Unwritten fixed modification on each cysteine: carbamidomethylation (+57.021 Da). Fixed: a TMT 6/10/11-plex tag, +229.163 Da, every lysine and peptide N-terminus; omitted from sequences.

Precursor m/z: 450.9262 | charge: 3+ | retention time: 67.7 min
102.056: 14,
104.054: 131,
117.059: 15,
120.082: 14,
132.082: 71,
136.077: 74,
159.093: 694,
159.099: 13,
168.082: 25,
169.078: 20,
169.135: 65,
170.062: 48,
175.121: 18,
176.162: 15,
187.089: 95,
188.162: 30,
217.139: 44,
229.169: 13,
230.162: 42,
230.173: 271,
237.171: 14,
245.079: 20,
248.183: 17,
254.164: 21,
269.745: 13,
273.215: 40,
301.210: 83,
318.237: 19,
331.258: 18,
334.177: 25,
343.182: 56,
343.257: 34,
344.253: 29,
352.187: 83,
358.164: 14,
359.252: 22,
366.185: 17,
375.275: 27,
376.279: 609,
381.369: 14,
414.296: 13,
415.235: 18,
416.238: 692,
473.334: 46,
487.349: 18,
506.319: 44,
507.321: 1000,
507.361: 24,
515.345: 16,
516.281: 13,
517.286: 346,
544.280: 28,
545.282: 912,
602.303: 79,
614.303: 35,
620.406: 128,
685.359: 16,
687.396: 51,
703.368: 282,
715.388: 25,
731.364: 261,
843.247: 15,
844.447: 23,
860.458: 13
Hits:
* ADEWLMK (99%)
Modified residues: only the fixed ones
Molecular formula: C56[13C]8H101N11[15N]2O16S
Theoretical neutral mass: 1349.7419 Da
Matched intensity: 79%
Bond coverage: 6 of 6
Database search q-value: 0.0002
Stretches of unproven order: none
Explained peaks: 102.056 imm. E | 104.054 imm. M | 159.093 imm. W | 230.173 intact tag | 245.079 internal DE | 254.164 y2^2 | 273.215 a1 | 301.210 b1 | 359.252 y1-17 | 376.279 y1 | 416.238 b2 | 507.321 y2 | 517.286 a3 | 545.282 b3 | 620.406 y3 | 703.368 a4 | 731.364 b4 | 844.447 b5

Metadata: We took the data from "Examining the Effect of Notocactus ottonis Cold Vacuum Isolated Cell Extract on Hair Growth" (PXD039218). Proteolysis was carried out with trypsin. Spectra were acquired by HCD fragmentation; the instrument was Q Exactive.